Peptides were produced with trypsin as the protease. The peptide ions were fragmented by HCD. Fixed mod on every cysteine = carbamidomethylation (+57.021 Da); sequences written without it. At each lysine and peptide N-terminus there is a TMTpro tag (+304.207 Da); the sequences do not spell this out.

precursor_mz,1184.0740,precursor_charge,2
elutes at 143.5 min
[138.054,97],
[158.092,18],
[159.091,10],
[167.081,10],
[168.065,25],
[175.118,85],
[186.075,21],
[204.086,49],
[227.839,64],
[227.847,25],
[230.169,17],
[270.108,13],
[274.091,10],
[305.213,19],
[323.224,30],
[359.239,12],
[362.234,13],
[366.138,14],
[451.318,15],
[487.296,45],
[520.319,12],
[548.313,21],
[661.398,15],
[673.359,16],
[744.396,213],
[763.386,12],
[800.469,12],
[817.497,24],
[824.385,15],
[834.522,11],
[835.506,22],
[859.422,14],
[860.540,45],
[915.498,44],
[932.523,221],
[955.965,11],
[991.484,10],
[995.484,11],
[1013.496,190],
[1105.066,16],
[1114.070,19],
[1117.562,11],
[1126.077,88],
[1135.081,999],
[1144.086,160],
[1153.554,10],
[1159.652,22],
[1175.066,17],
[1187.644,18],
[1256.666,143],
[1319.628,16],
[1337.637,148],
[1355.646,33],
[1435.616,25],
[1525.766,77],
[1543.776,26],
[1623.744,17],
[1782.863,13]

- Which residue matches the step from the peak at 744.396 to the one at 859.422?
  gap=115.026; residue=aspartate (D); residue mass=115.027

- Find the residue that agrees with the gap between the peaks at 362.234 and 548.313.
  Peak-to-peak difference 186.079; matches tryptophan (W), residue mass 186.079.

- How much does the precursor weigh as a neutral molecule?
  Mass (neutral) 2366.133 Da, computed as (m/z − 1.00728) × 2.

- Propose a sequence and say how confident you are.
  GWLRDPSAS[+79.9663]PGDAGEQAIR (very high)

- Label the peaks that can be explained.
  158.09 y1-NH3 | 159.09 immonium W | 175.12 y1 | 270.11 internal PGD | 305.21 whole tag | 359.24 y3 | 362.23 b1 | 487.30 y4 | 520.32 a2 | 548.31 b2 | 661.40 b3 | 673.36 y6 | 744.40 y7 | 763.39 b12-H3PO4^2 | 800.47 b4-NH3 | 817.50 b4 | 859.42 y8 | 915.50 b5-NH3 | 932.52 b5 | 955.97 b16-H3PO4^2 | 991.48 b17-H3PO4^2 | 995.48 y10-H2O | 1013.50 y10 | 1135.08 precursor-H3PO4^2 | 1153.55 y12-H3PO4 | 1159.65 a8 | 1175.07 precursor-H2O^2 | 1187.64 b8 | 1256.67 b9-H3PO4 | 1435.62 y14 | 1525.77 b12-H3PO4 | 1623.74 b12 | 1782.86 b15-H3PO4

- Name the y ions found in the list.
  y1, y3, y4, y6, y7, y8, y10 and y14.

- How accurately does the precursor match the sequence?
  We calculate m/z 1184.0743, so the error is -0.3 ppm.